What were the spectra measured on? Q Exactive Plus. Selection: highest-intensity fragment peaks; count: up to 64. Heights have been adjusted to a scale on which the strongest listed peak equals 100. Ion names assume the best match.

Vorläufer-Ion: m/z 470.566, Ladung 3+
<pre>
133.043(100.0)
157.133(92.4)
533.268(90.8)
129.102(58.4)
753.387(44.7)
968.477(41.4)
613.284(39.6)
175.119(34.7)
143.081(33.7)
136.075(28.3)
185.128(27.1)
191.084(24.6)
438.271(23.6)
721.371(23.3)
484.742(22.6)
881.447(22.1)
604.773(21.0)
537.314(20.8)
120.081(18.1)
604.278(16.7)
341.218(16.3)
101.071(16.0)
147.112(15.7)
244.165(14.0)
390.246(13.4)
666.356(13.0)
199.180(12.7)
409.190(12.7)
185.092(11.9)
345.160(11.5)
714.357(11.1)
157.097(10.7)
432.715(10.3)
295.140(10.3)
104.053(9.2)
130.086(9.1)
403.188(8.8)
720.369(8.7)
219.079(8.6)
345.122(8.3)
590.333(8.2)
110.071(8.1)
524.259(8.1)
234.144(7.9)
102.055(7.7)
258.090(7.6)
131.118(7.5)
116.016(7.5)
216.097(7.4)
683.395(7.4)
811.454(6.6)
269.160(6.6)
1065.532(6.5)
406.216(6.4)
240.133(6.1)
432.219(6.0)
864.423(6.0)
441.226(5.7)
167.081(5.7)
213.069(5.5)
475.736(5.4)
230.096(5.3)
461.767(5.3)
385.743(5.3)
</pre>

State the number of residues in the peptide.
Length: 12 residues.

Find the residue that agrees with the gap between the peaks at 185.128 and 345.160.
With a residue mass of 160.031, cysteine (C) with carbamidomethylation matches the gap of 160.032.

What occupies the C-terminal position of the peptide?
R = arginine.

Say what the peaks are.
175.119	y1
390.246	y3
537.314	y4
269.160	y4^2
666.356	y5
753.387	y6
881.447	y7
441.226	y7^2
968.477	y8
484.742	y8^2
1065.532	y9
533.268	y9^2
613.284	y10^2
409.190	y10^3
185.128	b2
345.160	b3
864.423	y7-NH3
432.219	y7-H2O^2
432.715	y7-NH3^2
475.736	y8-H2O^2
524.259	y9-H2O^2
604.278	y10-H2O^2
604.773	y10-NH3^2
157.133	a2
157.097	internal PS-CO
167.081	internal PS-H2O
185.092	internal PS
216.097	internal SQ
230.096	internal C(+57.02)P-CO
258.090	internal C(+57.02)P
345.122	internal C(+57.02)PS
101.071	immonium Q
102.055	immonium E
120.081	immonium F
133.043	immonium C(cam)

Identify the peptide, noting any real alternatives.
1. ALC(+57.02)PSQSEFSKR: 0.99